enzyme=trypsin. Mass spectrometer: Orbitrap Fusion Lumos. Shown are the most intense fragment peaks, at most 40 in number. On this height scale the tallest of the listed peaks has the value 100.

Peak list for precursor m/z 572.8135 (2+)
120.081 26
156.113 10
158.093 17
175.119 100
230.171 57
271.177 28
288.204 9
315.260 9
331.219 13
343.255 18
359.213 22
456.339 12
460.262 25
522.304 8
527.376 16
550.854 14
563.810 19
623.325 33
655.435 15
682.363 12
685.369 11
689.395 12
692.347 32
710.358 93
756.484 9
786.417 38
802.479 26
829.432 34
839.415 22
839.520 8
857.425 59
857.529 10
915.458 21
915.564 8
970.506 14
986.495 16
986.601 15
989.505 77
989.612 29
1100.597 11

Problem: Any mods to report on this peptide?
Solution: Yes. To be listed: a TMT 6/10/11-plex tag on the N-terminus.

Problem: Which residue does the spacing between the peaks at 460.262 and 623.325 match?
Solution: With a residue mass of 163.063, tyrosine (Y) matches the gap of 163.063.

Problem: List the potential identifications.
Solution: [TMT6plex]-ETYSFLR
Conf.: 0.99

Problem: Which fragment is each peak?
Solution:
  120.081 F immonium
  158.093 y1-NH3
  175.119 y1
  230.171 cleaved tag
  271.177 y2-NH3
  288.204 y2
  331.219 a1
  359.213 b1
  460.262 b2
  522.304 y4
  563.810 precursor-H2O^2
  623.325 b3
  682.363 a4
  685.369 y5
  692.347 b4-H2O
  710.358 b4
  786.417 y6
  829.432 a5
  839.415 b5-H2O
  857.425 b5
  970.506 b6

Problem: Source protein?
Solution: Plectin (PLEC, A0A8I3N0L9), residues 3740 to 3746.